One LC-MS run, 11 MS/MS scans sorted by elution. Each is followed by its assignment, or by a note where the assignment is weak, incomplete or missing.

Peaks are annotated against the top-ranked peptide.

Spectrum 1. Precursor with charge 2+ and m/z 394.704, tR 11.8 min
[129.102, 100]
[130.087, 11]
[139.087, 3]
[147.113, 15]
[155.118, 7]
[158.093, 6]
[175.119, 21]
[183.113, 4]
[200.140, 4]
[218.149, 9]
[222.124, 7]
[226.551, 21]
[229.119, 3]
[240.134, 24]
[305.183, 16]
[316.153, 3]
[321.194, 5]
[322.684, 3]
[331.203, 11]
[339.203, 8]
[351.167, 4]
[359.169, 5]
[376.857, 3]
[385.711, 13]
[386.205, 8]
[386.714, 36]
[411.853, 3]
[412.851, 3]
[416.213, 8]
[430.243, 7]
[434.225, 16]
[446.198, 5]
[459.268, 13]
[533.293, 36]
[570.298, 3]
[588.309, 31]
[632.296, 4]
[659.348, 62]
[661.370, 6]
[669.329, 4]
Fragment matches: y1 (175.119); y4 (430.243); y6 (632.296); b3 (359.169); b4 (446.198); y1-NH3 (158.093)
Proposed peptide: RSDSPAR, 90%
PTMs: none; Calculated mass: 787.3937 Da; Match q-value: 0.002; Neutral mass: 787.393 Da; Order not fixed by the main ion series: S2-D3, P5-A6

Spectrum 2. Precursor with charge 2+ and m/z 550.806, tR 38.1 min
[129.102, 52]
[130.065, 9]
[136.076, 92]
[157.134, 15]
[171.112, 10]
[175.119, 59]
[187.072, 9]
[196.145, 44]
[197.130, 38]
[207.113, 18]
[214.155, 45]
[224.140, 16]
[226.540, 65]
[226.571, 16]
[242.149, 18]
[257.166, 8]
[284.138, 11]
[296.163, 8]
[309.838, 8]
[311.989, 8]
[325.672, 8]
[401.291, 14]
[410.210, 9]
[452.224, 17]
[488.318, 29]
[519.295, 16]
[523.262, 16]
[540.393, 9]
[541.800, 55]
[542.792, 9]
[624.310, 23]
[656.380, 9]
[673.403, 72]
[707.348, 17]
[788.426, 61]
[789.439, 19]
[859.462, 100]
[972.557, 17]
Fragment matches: y1 (175.119); y3 (401.291); y4 (488.318); y6 (673.403); y7 (788.426); y8 (859.462); y9 (972.557); b2 (242.149); y6-NH3 (656.380); b2-H2O (224.140); b3-NH3 (296.163); b4-H2O (410.210); a2 (214.155); parent-H2O²⁺ (541.800); int(AD) (187.072)
Proposed peptide: QLADGQSLIR, 99%
PTMs: none; Calculated mass: 1099.5986 Da; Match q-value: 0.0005; Neutral mass: 1099.597 Da; Order not fixed by the main ion series: G5-Q6

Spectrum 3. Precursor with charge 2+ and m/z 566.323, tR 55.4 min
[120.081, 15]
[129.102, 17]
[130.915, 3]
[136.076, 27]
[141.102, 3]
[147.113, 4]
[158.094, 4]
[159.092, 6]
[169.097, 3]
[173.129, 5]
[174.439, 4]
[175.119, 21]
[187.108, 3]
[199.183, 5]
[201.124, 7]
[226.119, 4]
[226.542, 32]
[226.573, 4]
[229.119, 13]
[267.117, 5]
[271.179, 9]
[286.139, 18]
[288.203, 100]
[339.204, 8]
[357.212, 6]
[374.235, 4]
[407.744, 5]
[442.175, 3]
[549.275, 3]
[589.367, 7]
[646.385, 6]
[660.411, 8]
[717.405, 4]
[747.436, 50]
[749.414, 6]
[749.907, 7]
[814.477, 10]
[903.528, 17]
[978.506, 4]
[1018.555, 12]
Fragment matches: y1 (175.119); y2 (288.203); y5 (589.367); y6 (660.411); y7 (747.436); y9 (903.528); y10 (1018.555); b2 (229.119); b3 (286.139); y1-NH3 (158.094); y2-NH3 (271.179); a2 (201.124); int(VS-H2O) (169.097); int(VS) (187.108)
Proposed peptide: LDGVSATSLIR, 99%
PTMs: none; Calculated mass: 1130.6295 Da; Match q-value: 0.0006; Neutral mass: 1130.631 Da; Order not fixed by the main ion series: T7-L9

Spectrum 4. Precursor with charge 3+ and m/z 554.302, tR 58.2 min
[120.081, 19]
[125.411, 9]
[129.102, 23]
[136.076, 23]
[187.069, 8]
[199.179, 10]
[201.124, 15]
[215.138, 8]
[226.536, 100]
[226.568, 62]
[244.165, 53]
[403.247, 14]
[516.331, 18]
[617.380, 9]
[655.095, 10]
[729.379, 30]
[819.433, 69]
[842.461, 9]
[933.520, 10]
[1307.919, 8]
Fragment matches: y2 (244.165); y7 (729.379); y8 (842.461); b3 (403.247); b4 (516.331); b5 (617.380); b7 (819.433); y1-H2O (129.102); b2-NH3²⁺ (120.081); int(IT) (215.138)
Proposed peptide: RVFITSDLGEDALPK, 90%
PTMs: none; Calculated mass: 1659.8832 Da; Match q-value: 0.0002; Neutral mass: 1659.884 Da; Order not fixed by the main ion series: R1-F3, S6-D7, G9-L13, P14-K15

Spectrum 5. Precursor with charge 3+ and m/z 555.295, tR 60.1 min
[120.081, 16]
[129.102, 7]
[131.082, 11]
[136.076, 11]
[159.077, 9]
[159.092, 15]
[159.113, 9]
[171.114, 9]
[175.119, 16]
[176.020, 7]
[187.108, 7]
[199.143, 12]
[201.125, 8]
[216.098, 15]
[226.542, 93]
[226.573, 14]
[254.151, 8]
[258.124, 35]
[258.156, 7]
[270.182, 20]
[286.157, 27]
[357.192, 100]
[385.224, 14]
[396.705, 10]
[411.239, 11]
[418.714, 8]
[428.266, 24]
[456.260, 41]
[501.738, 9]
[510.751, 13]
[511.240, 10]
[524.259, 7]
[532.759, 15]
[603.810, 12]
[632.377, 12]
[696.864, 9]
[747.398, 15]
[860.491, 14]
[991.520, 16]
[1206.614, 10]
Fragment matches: y1 (175.119); y5 (632.377); y6 (747.398); y7 (860.491); y8 (991.520); y10 (1206.614); y10²⁺ (603.810); y12²⁺ (696.864); b2 (159.077); b3-H2O (254.151); a2 (131.082)
Proposed peptide: GTLSVSQMLDSKLER, 99%
PTMs: none; Calculated mass: 1662.8611 Da; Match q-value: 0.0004; Neutral mass: 1662.863 Da; Order not fixed by the main ion series: G1-T2, S4-V5, S6-Q7, S11-E14

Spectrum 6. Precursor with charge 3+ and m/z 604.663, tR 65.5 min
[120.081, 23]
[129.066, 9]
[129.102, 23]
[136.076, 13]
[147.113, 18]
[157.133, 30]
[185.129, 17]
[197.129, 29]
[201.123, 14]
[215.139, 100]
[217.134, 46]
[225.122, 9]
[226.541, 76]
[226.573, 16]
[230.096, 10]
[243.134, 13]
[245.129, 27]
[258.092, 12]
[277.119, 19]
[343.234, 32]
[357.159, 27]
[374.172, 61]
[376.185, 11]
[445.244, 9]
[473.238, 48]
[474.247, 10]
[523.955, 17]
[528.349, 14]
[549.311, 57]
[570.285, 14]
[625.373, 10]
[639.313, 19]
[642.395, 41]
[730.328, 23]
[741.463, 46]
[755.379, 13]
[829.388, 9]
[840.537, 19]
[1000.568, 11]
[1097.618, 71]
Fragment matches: y1 (147.113); y3 (343.234); y5 (528.349); y6 (642.395); y7 (741.463); y8 (840.537); y9 (1000.568); y10 (1097.618); y10²⁺ (549.311); y14³⁺ (523.955); b2 (243.134); y1-H2O (129.102); y6-NH3 (625.373); b2-H2O (225.122); a2 (215.139); int(VP) (197.129); int(PF-CO) (217.134); int(PC[Carbamidomethyl]-CO) (230.096); int(PF) (245.129); int(PC[Carbamidomethyl]) (258.092); int(FE) (277.119); int(VPC[Carbamidomethyl]) (357.159); int(PFE) (374.172); int(FEV) (376.185); int(PFEV) (473.238); int(PFEVPC[Carbamidomethyl]) (730.328); F immonium (120.081)
Proposed peptide: ELPFEVPC[Carbamidomethyl]VVNGKPVK, 99%
PTMs: carbamidomethylation on C8; Calculated mass: 1810.9651 Da; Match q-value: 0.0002; Neutral mass: 1810.967 Da; Order not fixed by the main ion series: E1-L2, P3-V6, G12-K13, P14-V15

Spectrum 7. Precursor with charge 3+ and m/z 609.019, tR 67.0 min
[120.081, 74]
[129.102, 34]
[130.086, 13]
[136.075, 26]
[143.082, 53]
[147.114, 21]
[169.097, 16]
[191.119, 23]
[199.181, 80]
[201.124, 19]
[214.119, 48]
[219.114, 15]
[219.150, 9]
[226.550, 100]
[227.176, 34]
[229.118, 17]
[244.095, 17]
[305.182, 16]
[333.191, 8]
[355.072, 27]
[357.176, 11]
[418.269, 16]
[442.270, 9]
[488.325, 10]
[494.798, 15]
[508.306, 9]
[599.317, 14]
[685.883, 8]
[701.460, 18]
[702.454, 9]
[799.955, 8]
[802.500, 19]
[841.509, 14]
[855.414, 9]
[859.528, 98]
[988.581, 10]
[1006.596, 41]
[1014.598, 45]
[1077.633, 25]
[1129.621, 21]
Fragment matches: y1 (147.114); y4 (488.325); y6 (702.454); y9 (1014.598); y10 (1129.621); y12²⁺ (685.883); y14²⁺ (799.955); b2 (227.176); y1-H2O (129.102); y1-NH3 (130.086); a2 (199.181); int(DLQ) (357.176)
Proposed peptide: LILDLQDPSQLTNVKK, 90%
PTMs: none; Calculated mass: 1824.0357 Da; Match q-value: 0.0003; Neutral mass: 1824.035 Da; Order not fixed by the main ion series: L3-D4, L5-Q6, P8-Q10, L11-T12, N13-K15

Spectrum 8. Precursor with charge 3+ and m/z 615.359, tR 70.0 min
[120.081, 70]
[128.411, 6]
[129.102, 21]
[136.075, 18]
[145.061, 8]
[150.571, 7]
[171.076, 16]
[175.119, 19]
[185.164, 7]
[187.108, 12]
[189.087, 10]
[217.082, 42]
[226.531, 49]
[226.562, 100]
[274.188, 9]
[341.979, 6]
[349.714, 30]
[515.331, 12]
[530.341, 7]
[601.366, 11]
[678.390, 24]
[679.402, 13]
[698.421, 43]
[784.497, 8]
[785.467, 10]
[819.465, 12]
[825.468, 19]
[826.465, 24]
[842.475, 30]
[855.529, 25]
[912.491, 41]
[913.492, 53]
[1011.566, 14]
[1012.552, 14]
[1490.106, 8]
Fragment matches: y1 (175.119); y5 (601.366); y6 (698.421); y6²⁺ (349.714); y7 (785.467); y8 (842.475); b8 (784.497); b9 (855.529); b17-H2O²⁺ (826.465); F immonium (120.081)
Proposed peptide: KLVLVSSGAFGSPAILER, 90%
PTMs: none; Calculated mass: 1843.0567 Da; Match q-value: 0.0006; Neutral mass: 1843.055 Da; Order not fixed by the main ion series: K1-G8, A14-E17
Further peaks fit a co-eluting peptide: TDVSFYQLVR, 2+, precursor 614.32. Ions: b2 (217.082); y2 (274.188); y4 (515.331); y5 (678.390); y6 (825.468); y7 (912.491); y8 (1011.566)

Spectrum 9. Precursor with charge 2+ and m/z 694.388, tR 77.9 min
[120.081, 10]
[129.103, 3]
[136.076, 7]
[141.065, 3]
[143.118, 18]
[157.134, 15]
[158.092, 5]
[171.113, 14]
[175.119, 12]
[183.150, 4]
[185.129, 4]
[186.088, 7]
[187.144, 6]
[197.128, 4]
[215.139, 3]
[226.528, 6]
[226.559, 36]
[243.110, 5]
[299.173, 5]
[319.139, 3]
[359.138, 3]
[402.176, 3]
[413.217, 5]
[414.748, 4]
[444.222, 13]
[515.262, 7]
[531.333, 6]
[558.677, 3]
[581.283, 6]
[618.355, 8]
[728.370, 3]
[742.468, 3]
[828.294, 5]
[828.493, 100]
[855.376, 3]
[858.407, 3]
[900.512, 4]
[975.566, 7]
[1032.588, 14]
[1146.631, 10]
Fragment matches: y1 (175.119); y5 (531.333); y6 (618.355); y8 (828.493); y8²⁺ (414.748); y9 (975.566); y10 (1032.588); y11 (1146.631); b2 (171.113); b5 (413.217); y1-NH3 (158.092); a2 (143.118); int(LA-CO) (157.134); int(LA) (185.129); int(AN) (186.088); int(ANG) (243.110); int(LAN) (299.173); int(NGF) (319.139); F immonium (120.081)
Proposed peptide: GLANGFPLSGVISR, 99%
PTMs: none; Calculated mass: 1386.7619 Da; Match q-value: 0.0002; Neutral mass: 1386.761 Da; Order not fixed by the main ion series: G1-L2, P7-L8, G10-S13

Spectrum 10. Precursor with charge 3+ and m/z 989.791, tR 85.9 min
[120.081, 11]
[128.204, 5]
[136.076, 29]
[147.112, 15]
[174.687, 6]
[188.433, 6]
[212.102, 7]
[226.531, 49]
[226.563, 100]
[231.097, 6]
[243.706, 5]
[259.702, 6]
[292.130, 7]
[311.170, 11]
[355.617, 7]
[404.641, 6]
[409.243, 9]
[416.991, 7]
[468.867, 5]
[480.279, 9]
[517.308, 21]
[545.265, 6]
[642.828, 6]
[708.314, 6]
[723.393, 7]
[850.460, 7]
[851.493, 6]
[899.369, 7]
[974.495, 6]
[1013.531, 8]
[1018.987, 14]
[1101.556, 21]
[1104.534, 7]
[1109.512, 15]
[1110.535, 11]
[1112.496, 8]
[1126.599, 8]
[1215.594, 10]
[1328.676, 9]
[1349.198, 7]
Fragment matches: y1 (147.112); y3 (409.243); y4 (480.279); y7 (850.460); y8 (1013.531); y9 (1126.599); Y immonium (136.076)
Proposed peptide: QAVLSETGGGDTASC[Carbamidomethyl]DEYLYQELAYVK, 60%
Neutral mass: 2966.351 Da

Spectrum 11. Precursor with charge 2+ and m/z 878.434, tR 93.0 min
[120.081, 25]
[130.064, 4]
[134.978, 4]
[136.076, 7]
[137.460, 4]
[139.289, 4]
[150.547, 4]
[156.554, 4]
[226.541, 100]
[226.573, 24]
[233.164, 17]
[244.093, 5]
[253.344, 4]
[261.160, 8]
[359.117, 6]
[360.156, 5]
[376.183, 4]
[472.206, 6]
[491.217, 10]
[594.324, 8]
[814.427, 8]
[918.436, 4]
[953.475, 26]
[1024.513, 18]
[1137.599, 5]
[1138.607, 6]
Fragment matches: y5 (594.324); y8 (953.475); y9 (1024.513); y10 (1137.599); b2 (261.160); b3 (376.183); b4 (491.217); a2 (233.164); int(PFD) (360.156); int(LDDQ) (472.206); F immonium (120.081); y10 13C (1138.607)
Proposed peptide: FLDDQLAPFDFSNVK, 99%
PTMs: none; Calculated mass: 1754.8516 Da; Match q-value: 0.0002; Neutral mass: 1754.853 Da; Order not fixed by the main ion series: F1-L2, P8-D10, F11-K15

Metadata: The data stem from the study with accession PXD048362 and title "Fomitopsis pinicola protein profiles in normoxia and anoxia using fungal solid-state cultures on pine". The sample was sourced from Fomitopsis pinicola. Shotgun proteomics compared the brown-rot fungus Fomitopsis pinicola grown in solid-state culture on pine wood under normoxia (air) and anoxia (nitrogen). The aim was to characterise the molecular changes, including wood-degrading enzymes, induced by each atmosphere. The digestion used trypsin. Run on Orbitrap Exploris 480.